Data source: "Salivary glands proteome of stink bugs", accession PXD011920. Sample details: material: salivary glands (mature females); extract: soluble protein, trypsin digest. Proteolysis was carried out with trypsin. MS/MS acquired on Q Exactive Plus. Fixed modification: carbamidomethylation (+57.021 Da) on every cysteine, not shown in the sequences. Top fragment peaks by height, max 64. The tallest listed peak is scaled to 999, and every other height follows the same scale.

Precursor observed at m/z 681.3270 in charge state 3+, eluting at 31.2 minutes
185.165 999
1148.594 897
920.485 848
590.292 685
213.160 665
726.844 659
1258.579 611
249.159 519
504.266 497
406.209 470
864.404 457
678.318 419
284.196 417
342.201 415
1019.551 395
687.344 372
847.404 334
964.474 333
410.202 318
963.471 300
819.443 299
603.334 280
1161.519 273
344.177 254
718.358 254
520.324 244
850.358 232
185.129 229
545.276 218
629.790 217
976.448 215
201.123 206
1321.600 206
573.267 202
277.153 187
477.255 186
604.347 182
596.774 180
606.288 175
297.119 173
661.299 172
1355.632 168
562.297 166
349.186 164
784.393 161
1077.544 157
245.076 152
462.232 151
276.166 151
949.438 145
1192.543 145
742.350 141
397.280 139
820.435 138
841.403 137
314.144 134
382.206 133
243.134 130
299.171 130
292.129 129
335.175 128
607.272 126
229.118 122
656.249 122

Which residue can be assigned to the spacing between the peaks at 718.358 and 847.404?
Delta = 129.046; match: glutamate (E) (residue mass 129.043).

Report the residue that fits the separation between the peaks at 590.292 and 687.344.
Difference 97.052, in line with proline (P) (residue mass 97.053).

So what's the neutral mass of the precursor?
M = (m/z − 1.00728) × 3 = 2040.959 Da.

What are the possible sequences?
* LYQGGAPPPGGAEEDVKDEL: 99%

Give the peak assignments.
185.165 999 ?
1148.594 897 ?
920.485 848 ?
590.292 685 b6
213.160 665 ?
726.844 659 y14++
1258.579 611 y12
249.159 519 a2
504.266 497 y4
406.209 470 int(PPPGG)
864.404 457 ?
678.318 419 y13++
284.196 417 ?
342.201 415 ?
1019.551 395 ?
687.344 372 b7
847.404 334 y7
964.474 333 ?
410.202 318 ?
963.471 300 ?
819.443 299 ?
603.334 280 y5
1161.519 273 y11
344.177 254 ?
718.358 254 y6
520.324 244 ?
850.358 232 ?
185.129 229 ?
545.276 218 ?
629.790 217 y12++
976.448 215 y8
201.123 206 ?
1321.600 206 ?
573.267 202 b6-NH3
277.153 187 b2
477.255 186 ?
604.347 182 ?
596.774 180 ?
606.288 175 ?
297.119 173 ?
661.299 172 ?
1355.632 168 y13
562.297 166 a6
349.186 164 int(PPPG)
784.393 161 b8
1077.544 157 ?
245.076 152 ?
462.232 151 b4
276.166 151 ?
949.438 145 ?
1192.543 145 ?
742.350 141 ?
397.280 139 ?
820.435 138 ?
841.403 137 ?
314.144 134 int(QGGA)
382.206 133 ?
243.134 130 y2-H2O
299.171 130 ?
292.129 129 ?
335.175 128 ?
607.272 126 ?
229.118 122 ?
656.249 122 ?

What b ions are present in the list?
b2, b4, b6, b7 and b8.

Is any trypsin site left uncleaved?
Count: 1. Location: after K17.

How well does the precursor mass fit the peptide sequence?
The theoretical value, m/z 681.3286, yields a relative error of -2.4 ppm.

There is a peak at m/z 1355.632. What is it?
mz=1355.632; ion=y13; description=the last 13 residues (PPGGAEEDVKDEL), charge 1+